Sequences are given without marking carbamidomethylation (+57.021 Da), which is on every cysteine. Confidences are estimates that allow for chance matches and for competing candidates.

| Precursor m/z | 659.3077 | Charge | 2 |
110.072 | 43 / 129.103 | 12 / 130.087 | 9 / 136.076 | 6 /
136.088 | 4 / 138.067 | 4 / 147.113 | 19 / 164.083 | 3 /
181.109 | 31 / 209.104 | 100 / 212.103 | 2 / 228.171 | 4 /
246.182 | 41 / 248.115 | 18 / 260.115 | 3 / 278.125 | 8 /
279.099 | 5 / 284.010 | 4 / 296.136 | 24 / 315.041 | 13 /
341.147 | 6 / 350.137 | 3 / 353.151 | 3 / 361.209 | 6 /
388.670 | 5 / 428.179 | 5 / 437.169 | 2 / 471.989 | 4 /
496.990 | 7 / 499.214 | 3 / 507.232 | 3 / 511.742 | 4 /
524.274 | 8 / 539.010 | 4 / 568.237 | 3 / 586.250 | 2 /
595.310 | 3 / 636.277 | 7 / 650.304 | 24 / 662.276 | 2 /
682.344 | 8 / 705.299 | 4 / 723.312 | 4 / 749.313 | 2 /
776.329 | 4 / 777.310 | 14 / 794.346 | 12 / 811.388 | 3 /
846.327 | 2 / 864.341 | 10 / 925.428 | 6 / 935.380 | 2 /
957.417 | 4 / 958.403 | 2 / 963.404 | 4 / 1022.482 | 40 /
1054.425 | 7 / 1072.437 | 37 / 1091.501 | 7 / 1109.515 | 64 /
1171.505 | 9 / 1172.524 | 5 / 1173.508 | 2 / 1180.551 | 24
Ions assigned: 147.113 y1 +K, 246.182 y2 +V, 361.209 y3 +D, 524.274 y4 +Y, 595.310 y5 +A, 682.344 y6 +S, 811.388 y7 +E, 925.428 y8 +N, 1022.482 y9 +P, 511.742 y9^2, 1109.515 y10 +S, 1180.551 y11 +A, 209.104 b2 +HA, 296.136 b3 +S, 507.232 b5 +PN, 636.277 b6 +E, 723.312 b7 +S, 794.346 b8 +A, 957.417 b9 +Y, 1072.437 b10 +D, 1171.505 b11 +V, 129.103 y1-18, 130.087 y1-17, 228.171 y2-18, 1091.501 y10-18, 278.125 b3-18, 705.299 b7-18, 353.151 b7-18^2, 776.329 b8-18, 388.670 b8-18^2, 1054.425 b10-18, 181.109 a2, 650.304 precursor-18^2, 212.103 PN internal, 279.099 YD internal, 341.147 PNE internal, 350.137 AYD internal, 428.179 SPNE internal, 437.169 SAYD internal, 499.214 PNESA internal, 662.276 PNESAY internal, 110.072 imm(H), 136.076 imm(Y)
Candidate peptides:
1. HASPNESAYDVK 99%
Modifications: none | Backbone bonds with an ion: 11 of 11 | Organism: Homo sapiens | Measured neutral mass: 1316.601 Da | Order not fixed by the main ion series: none

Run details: Taxonomy: Homo sapiens. Which fragmentation method? HCD.